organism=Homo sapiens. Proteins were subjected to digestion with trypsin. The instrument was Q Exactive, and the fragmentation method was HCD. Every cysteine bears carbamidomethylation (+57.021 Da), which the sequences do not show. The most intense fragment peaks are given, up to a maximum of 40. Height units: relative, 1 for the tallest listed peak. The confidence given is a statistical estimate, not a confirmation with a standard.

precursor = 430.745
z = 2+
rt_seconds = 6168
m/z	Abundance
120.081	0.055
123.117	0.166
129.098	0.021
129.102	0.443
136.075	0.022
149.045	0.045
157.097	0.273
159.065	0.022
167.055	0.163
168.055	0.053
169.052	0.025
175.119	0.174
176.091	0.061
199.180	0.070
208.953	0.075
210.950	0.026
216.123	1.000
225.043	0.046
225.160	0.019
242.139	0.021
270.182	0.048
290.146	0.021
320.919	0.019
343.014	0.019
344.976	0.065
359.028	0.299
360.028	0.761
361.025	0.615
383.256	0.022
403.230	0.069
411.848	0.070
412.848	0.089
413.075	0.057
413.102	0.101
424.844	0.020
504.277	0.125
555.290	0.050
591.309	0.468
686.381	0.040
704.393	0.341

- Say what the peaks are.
  175.119  y1
290.146  y2
403.230  y3
504.277  y4
591.309  y5
704.393  y6
157.097  b1
270.182  b2
129.102  a1

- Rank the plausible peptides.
  (carb)-ILSTIDR (prob. 85%)